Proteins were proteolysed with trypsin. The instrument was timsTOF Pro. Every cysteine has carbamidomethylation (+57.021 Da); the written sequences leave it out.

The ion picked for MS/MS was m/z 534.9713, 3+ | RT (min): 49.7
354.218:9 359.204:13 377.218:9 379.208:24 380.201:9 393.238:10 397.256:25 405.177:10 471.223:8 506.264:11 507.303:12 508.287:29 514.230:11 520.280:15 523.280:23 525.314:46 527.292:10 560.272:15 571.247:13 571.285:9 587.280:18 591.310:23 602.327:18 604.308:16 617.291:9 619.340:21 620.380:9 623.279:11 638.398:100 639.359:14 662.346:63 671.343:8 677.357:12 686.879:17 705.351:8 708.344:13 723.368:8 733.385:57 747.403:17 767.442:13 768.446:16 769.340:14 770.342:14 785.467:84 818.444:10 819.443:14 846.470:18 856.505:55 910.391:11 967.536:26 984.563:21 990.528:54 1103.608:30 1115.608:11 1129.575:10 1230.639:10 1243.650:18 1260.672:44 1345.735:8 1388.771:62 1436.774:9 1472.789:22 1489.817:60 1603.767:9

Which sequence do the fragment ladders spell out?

The neutral mass calculated from the precursor m/z 534.9713 and charge 3+ is 1601.892 Da.

y series read C-terminus first; origin at water plus a proton (19.018):
y? 397.256: +378.238 = a gap that this step does not resolve
y? 525.314: +128.058 = Q
y? 638.398: +113.084 = L/I
y? 785.467: +147.069 = F
y? 856.505: +71.038 = A
y? 984.563: +128.058 = Q
y? 1260.672: +276.109 = perhaps E + F (order unknown)
y? 1388.771: +128.099 = K
y? 1489.817: +101.046 = T
Difference between MH+ and the last y ion: 113.08 = L/I

Start at 1.007 (a proton) and follow the b series from the N-terminus:
b? 619.340: +618.333 = a gap that this step does not resolve
b? 747.403: +128.063 = Q
b? 818.444: +71.041 = A

Reading, N- to C-terminus: LTK[gap 276.109]QAFLQ[gap 378.238] (unresolved stretches are given as masses). Read L as L or I.

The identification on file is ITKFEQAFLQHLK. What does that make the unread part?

276.109: FE, 276.111 by calculation
378.238: HLK, 378.238 by calculation
The whole peptide comes to 1601.893 Da, against 1601.892 measured.

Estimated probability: 99%
What each peak is: 638.398 (y5); 785.467 (y6); 1388.771 (y11); 1489.817 (y12); 856.505 (y7); 525.314 (y4); 1260.672 (y10); 508.287 (y4-NH3); 967.536 (y8-NH3); 397.256 (y3); 379.208 (LQH internal); 1472.789 (y12-NH3); 984.563 (y8); 619.340 (b5); 1243.650 (y10-NH3); 747.403 (b6); 768.446 (y6-NH3); 507.303 (y4-H2O); 506.264 (TKFE internal); 405.177 (FEQ internal); 393.238 (y6^2); 818.444 (b7); 377.218 (TKF internal)